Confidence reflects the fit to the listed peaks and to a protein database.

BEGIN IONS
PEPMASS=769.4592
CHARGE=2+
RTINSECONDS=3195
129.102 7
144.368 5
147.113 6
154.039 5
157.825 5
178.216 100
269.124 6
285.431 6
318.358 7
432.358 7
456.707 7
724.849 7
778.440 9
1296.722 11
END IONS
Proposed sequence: KIYK[GG]IGQGYLIK (favoured); else K[GG]IYKIGQGYLIK (outside chance)
The peaks do not settle the modification site.
Protein match: Large ribosomal subunit protein uL3 (RPL3, P39023)
Location: 283-294
Precursor neutral mass: 1536.904 Da
Fragment ions, taking the likeliest candidate:
y1-H2O: 129.10
y1: 147.11
y7: 778.44
y10: 1296.72

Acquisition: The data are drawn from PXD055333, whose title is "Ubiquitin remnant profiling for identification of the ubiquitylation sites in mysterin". The sample derives from Homo sapiens. Sample details: strain: HEK293T; material: cells; genotype: mysterin RING finger mutant (H4014N) overexpression; extract: K-ε-GG ubiquitin remnant peptide enrichment. The enzyme used for digestion was trypsin. Instrument: Orbitrap Fusion Lumos, HCD.